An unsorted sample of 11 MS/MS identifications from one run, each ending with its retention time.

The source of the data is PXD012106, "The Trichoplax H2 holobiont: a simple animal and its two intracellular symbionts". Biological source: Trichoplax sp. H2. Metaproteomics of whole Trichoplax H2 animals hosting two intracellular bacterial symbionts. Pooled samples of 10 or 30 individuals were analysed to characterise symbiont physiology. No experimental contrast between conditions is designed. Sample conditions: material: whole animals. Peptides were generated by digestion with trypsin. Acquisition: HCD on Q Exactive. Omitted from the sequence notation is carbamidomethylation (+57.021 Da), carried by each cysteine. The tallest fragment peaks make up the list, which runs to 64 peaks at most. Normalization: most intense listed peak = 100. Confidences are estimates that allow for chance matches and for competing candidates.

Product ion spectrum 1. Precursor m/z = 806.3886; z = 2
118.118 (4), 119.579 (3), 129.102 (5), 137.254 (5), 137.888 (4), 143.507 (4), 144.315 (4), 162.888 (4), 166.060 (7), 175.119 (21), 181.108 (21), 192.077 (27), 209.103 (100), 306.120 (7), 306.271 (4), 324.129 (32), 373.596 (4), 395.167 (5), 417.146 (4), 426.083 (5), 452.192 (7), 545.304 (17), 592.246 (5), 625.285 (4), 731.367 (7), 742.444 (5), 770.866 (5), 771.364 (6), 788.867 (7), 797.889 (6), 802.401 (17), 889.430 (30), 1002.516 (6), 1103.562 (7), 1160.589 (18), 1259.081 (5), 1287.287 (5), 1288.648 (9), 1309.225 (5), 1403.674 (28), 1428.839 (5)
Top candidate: AHDQGTLSAADEQLR [almost certain, 99%]
Assignments:
m/z 209.103: b2
m/z 324.129: b3
m/z 889.430: y8
m/z 1403.674: y13
m/z 175.119: y1
m/z 181.108: a2
m/z 1160.589: y11
m/z 545.304: y4
m/z 802.401: y7
m/z 1288.648: y12
m/z 306.120: b3-H2O
m/z 1103.562: y10
m/z 452.192: b4
m/z 731.367: y6
m/z 1002.516: y9
m/z 771.364: y14++ M+1
m/z 592.246: b6-H2O
m/z 770.866: y14++
Eluted at 78.0 min

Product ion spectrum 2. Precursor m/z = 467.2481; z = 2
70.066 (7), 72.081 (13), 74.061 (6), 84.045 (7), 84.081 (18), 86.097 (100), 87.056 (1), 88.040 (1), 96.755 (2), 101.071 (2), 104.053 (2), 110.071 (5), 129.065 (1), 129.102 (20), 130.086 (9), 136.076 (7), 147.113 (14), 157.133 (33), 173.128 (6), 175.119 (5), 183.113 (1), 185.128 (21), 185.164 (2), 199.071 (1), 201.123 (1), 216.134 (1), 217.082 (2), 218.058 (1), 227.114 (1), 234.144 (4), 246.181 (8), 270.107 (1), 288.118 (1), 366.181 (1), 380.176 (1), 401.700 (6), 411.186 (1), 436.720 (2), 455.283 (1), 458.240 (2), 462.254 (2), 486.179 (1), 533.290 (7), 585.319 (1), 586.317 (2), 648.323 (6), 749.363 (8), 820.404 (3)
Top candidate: LATDASEVK [almost certain, 99%]
Assignments:
m/z 86.097: imm L/I
m/z 157.133: a2
m/z 185.128: b2
m/z 129.102: y1-H2O
m/z 84.081: imm K-NH3
m/z 147.113: y1
m/z 72.081: imm V
m/z 130.086: y1-NH3
m/z 749.363: y7
m/z 246.181: y2
m/z 533.290: y5
m/z 84.045: imm E-H2O
m/z 401.700: y8-H2O++
m/z 74.061: imm T
m/z 648.323: y6
m/z 820.404: y8
m/z 217.082: int TD
m/z 458.240: p-H2O++
m/z 462.254: y4
m/z 366.181: y7-H2O++
m/z 88.040: imm D
m/z 199.071: int TD-H2O
m/z 288.118: int ATD
m/z 270.107: int ATD-H2O
Eluted at 51.6 min

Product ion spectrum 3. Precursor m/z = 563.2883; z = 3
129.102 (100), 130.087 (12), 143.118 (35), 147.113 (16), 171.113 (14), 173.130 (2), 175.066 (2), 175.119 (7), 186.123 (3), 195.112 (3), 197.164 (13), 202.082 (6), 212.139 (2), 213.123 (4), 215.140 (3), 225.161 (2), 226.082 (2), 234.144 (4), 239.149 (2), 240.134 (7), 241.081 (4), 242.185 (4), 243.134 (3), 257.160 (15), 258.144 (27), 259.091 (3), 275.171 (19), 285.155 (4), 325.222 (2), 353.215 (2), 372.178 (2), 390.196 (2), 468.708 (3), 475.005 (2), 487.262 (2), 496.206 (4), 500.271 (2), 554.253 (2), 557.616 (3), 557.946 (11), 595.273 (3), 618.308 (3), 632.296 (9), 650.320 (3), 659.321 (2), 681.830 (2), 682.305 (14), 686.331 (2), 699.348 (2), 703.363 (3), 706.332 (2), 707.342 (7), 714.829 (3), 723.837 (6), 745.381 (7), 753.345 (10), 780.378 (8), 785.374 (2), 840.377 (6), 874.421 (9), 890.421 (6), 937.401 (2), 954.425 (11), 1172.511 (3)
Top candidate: KIEEEGKELNQDQK [almost certain, 99%]
Assignments:
m/z 129.102: y1-H2O
m/z 258.144: y2-NH3
m/z 275.171: y2
m/z 147.113: y1
m/z 257.160: y2-H2O
m/z 130.087: y1-NH3
m/z 874.421: y7
m/z 632.296: y5
m/z 780.378: y13++
m/z 745.381: y6
m/z 707.342: b12++
m/z 723.837: y12++
m/z 242.185: b2
m/z 557.616: p-NH3+++
m/z 650.320: y11-H2O++
m/z 714.829: y12-H2O++
m/z 686.331: b6
m/z 390.196: y3
m/z 225.161: b2-NH3
m/z 500.271: b4
m/z 659.321: y11++
m/z 353.215: b3-H2O
Further peaks fit a co-eluting peptide: AVNSASVM[Oxidation]DSK/2 at m/z 562.77, with b2 171.113, y2 234.144, b3 285.155, y4 496.206, y5 595.273, y6 682.305, y7 753.345, y8 840.377
Eluted at 40.8 min

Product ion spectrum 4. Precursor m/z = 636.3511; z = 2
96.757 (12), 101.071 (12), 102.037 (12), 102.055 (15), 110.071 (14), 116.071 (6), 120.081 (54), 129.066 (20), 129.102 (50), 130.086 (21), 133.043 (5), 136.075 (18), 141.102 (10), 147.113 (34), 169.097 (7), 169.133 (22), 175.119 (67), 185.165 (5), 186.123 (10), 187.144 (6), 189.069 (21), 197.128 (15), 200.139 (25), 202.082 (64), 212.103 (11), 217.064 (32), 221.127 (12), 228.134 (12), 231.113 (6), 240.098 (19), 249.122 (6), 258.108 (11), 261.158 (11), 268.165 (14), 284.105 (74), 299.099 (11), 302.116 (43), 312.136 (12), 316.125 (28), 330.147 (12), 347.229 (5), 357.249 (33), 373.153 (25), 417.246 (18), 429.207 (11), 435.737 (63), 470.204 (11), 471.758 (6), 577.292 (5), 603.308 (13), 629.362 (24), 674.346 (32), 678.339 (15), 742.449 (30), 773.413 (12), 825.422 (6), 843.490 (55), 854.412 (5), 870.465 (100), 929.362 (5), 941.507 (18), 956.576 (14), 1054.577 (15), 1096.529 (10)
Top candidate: SNNLTLSANPLK [almost certain, 99%]
Assignments:
m/z 202.082: b2
m/z 843.490: y8
m/z 129.102: y1-H2O
m/z 147.113: y1
m/z 357.249: y3
m/z 742.449: y7
m/z 316.125: b3
m/z 629.362: y6
m/z 130.086: y1-NH3
m/z 956.576: y9
m/z 429.207: b4
m/z 299.099: b3-NH3
Eluted at 152.7 min

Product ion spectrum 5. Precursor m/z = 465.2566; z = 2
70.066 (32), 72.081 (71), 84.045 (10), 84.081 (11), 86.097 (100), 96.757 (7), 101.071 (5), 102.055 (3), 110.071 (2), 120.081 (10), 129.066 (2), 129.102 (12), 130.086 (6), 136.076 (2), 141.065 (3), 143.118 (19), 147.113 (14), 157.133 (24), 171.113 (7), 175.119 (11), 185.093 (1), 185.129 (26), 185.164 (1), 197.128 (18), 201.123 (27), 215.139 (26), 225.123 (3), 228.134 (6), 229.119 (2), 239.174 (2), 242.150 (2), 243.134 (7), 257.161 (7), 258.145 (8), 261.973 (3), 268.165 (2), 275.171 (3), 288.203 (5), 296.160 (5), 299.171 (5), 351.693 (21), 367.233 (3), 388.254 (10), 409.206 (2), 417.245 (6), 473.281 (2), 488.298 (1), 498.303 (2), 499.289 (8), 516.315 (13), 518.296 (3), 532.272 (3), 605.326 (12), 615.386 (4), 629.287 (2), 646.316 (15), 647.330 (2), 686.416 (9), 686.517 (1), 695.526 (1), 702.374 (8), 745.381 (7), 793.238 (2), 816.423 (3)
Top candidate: LAVNDELR [almost certain, 99%]
Assignments:
m/z 86.097: imm L/I
m/z 72.081: imm V
m/z 215.139: int EL-CO
m/z 185.129: b2
m/z 157.133: a2
m/z 143.118: int AV-CO
m/z 646.316: y5
m/z 175.119: y1
m/z 84.045: imm E-H2O
m/z 171.113: int AV
m/z 745.381: y6
m/z 243.134: int EL
m/z 417.245: y3
m/z 288.203: y2
m/z 532.272: y4
m/z 102.055: imm E
m/z 816.423: y7
m/z 225.123: int EL-H2O
m/z 629.287: y5-NH3
Eluted at 96.6 min

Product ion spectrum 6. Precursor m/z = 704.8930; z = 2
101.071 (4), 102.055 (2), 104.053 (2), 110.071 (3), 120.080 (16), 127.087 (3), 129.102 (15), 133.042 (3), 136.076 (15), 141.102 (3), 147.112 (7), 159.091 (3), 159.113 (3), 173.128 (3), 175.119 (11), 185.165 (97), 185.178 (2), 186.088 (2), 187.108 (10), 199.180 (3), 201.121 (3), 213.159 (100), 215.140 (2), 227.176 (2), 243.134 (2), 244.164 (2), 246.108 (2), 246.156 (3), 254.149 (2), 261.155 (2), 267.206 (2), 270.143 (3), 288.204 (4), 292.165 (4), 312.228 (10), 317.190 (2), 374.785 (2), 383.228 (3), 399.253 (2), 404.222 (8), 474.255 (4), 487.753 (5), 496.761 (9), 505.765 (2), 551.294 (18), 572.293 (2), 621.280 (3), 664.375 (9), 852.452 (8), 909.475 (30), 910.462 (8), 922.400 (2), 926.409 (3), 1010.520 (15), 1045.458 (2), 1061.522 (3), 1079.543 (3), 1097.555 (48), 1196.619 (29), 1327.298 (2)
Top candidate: VIVSTGSTLFSAAR [almost certain, 99%]
Assignments:
m/z 213.159: b2
m/z 185.165: a2
m/z 1097.555: y11
m/z 909.475: y9
m/z 1196.619: y12
m/z 551.294: y5
m/z 120.080: imm F
m/z 1010.520: y10
m/z 175.119: y1
m/z 312.228: b3
m/z 187.108: int VS
m/z 664.375: y6
m/z 496.761: y10-H2O++
m/z 404.222: y4
m/z 852.452: y8
m/z 246.156: y2
m/z 1079.543: y11-H2O
m/z 159.113: int VS-CO
m/z 399.253: b4
m/z 215.140: int TL
m/z 246.108: int STG
m/z 317.190: y3
m/z 505.765: y10++
Eluted at 194.0 min

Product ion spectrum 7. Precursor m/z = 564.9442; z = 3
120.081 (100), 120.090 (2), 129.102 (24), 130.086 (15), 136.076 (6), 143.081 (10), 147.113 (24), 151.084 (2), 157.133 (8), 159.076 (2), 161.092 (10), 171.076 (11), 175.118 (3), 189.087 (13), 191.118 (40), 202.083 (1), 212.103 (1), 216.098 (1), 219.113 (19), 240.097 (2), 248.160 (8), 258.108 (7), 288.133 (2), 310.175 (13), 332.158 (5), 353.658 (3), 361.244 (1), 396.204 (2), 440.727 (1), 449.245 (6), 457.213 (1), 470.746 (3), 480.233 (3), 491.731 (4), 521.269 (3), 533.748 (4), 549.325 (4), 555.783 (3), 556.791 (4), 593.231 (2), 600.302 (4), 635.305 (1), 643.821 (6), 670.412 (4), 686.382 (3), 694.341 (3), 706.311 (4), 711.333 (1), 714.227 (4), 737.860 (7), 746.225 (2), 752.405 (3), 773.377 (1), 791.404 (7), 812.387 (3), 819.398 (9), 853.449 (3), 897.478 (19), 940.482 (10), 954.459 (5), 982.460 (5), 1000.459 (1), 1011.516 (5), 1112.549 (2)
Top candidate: FASTSSTNPNHSTLTK [almost certain, 99%]
Assignments:
m/z 120.081: imm F
m/z 191.118: a2
m/z 147.113: y1
m/z 129.102: y1-H2O
m/z 219.113: b2
m/z 897.478: y8
m/z 130.086: y1-NH3
m/z 189.087: int ST
m/z 171.076: int ST-H2O
m/z 161.092: int ST-CO
m/z 248.160: y2
m/z 737.860: y14++
m/z 643.821: y12++
m/z 449.245: y8++
m/z 1011.516: y9
m/z 556.791: y10++
m/z 600.302: y11++
m/z 549.325: y5
m/z 694.341: y13++
m/z 686.382: y6
m/z 159.076: int AS
m/z 288.133: b3-H2O
m/z 773.377: y15++
m/z 440.727: y8-NH3++
m/z 635.305: y12-NH3++
m/z 216.098: int TN
m/z 212.103: int NP
m/z 361.244: y3
Eluted at 52.4 min

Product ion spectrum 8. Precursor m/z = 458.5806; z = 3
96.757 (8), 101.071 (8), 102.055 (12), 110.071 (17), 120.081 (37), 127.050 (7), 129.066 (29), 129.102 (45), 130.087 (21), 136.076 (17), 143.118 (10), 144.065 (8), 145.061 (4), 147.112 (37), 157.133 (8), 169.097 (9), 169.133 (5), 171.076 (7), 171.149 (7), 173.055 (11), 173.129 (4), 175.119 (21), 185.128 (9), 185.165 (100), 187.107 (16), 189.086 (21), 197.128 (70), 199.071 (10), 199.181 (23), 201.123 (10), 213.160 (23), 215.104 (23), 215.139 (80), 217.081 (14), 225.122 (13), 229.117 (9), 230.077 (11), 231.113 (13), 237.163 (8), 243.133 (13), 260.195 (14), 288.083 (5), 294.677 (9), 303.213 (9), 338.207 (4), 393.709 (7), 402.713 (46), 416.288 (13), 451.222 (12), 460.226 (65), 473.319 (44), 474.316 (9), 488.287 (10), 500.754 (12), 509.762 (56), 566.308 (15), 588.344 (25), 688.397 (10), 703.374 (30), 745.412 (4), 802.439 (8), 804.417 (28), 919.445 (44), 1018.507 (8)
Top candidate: EILVDTDDGIRK [almost certain, 99%]
Assignments:
m/z 185.165: int LV-CO
m/z 215.139: a2
m/z 460.226: y8++
m/z 509.762: y9++
m/z 402.713: y7++
m/z 129.102: y1-H2O
m/z 919.445: y8
m/z 473.319: y4
m/z 147.112: y1
m/z 703.374: y6
m/z 804.417: y7
m/z 588.344: y5
m/z 215.104: int VD
m/z 213.160: int LV
m/z 130.087: y1-NH3
m/z 189.086: int DT-CO
m/z 187.107: int VD-CO
m/z 566.308: y10++
m/z 217.081: int DT
m/z 225.122: b2-H2O
m/z 243.133: b2
m/z 102.055: a1
m/z 451.222: y8-H2O++
m/z 500.754: y9-H2O++
m/z 173.055: int DG
m/z 199.071: int DT-H2O
m/z 303.213: y2
m/z 294.677: y5++
m/z 237.163: y4++
m/z 1018.507: y9
m/z 393.709: y7-H2O++
m/z 288.083: int DDG
m/z 338.207: b3-H2O
m/z 145.061: int DG-CO
Eluted at 105.6 min

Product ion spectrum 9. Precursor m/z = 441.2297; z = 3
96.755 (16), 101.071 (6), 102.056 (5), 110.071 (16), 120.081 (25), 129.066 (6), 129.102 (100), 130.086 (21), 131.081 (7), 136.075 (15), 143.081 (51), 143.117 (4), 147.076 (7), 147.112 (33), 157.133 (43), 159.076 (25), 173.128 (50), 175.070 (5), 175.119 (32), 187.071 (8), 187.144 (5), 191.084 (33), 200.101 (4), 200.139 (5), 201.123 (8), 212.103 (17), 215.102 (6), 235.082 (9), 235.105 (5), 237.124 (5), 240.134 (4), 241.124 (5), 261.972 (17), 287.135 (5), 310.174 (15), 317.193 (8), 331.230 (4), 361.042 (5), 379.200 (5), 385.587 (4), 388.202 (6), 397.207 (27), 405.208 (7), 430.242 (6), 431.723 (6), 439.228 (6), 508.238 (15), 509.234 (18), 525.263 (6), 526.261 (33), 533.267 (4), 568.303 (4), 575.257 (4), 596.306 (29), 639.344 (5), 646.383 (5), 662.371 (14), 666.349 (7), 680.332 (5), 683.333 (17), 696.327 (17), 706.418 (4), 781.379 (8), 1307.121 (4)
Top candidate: DAKPNLSAQSYK [almost certain, 99%]
Assignments:
m/z 129.102: y1-H2O
m/z 147.112: y1
m/z 526.261: b5
m/z 596.306: y5
m/z 397.207: y3
m/z 159.076: a2
m/z 130.086: y1-NH3
m/z 509.234: b5-NH3
m/z 683.333: y6
m/z 136.075: imm Y
m/z 310.174: y2
m/z 508.238: y4-NH3
m/z 187.071: b2
m/z 147.076: y2-NH3++
m/z 525.263: y4
m/z 101.071: imm Q
m/z 639.344: b6
m/z 287.135: int SAQ
m/z 379.200: y3-H2O
m/z 568.303: y10++
Eluted at 60.6 min

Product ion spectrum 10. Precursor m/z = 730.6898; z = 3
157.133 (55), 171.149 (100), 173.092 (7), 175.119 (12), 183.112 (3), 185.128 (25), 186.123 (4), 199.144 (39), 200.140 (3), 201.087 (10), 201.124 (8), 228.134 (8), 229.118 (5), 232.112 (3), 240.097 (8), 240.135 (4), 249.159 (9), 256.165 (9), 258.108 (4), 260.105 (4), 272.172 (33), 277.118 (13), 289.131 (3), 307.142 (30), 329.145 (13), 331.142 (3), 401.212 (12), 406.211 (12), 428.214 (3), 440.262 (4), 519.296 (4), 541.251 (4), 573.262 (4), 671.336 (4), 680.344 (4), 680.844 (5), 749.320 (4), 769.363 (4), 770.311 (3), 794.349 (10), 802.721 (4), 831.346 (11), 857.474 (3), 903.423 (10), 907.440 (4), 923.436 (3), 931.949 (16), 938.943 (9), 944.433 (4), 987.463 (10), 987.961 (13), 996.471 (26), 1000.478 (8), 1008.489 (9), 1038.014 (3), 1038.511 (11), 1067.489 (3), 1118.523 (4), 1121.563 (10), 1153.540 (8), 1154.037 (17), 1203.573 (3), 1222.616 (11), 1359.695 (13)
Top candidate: VVEGSEMVHTLTICDIVCK [almost certain, 99%]
Assignments:
m/z 171.149: a2
m/z 199.144: b2
m/z 307.142: y2
m/z 996.471: y17++
m/z 931.949: y16++
m/z 1359.695: y11
m/z 987.961: y17-NH3++
m/z 406.211: y3
m/z 1222.616: y10
m/z 794.349: y6
m/z 903.423: y15++
m/z 987.463: y17-H2O++
m/z 1121.563: y9
m/z 1008.489: y8
m/z 201.124: int VE-CO
m/z 680.844: y11++ M+1
m/z 229.118: int VE
m/z 680.344: y11++
m/z 907.440: y7
m/z 671.336: y11-H2O++
m/z 519.296: y4
m/z 260.105: int VC
m/z 923.436: y16-NH3++
m/z 289.131: y2-H2O
m/z 232.112: int VC-CO
Eluted at 374.0 min

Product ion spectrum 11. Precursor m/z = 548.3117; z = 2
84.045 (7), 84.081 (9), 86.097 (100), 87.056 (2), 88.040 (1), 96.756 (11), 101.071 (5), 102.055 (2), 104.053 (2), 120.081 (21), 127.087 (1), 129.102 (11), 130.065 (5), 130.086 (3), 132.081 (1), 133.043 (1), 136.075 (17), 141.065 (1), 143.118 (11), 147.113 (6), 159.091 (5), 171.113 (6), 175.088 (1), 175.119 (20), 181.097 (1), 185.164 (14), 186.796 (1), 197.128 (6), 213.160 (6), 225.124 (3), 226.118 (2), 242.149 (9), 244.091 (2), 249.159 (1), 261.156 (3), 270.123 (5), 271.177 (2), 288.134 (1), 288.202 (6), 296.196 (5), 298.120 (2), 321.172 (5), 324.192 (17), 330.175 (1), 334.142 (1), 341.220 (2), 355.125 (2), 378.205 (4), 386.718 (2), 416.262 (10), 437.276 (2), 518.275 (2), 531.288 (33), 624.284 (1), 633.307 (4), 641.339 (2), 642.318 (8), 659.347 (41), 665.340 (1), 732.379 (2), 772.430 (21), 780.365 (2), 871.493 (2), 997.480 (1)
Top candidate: [Gln->pyro-Glu]-QIVLQDQIR [almost certain, 99%]
Assignments:
m/z 86.097: imm L/I
m/z 659.347: y5
m/z 531.288: y4
m/z 772.430: y6
m/z 175.119: y1
m/z 324.192: b3
m/z 185.164: int IV-CO
m/z 416.262: y3
m/z 242.149: int LQ
m/z 642.318: y5-NH3
m/z 84.045: a1
m/z 288.202: y2
m/z 213.160: int IV
m/z 197.128: a2
m/z 101.071: imm Q
m/z 296.196: a3
m/z 321.172: y5-H2O++
m/z 378.205: y6-NH3++
m/z 225.124: b2
m/z 341.220: int VLQ
m/z 386.718: y6++
m/z 244.091: int QD
m/z 641.339: y5-H2O
m/z 437.276: b4
m/z 271.177: y2-NH3
m/z 871.493: y7
m/z 330.175: y5++
m/z 88.040: imm D
Eluted at 232.4 min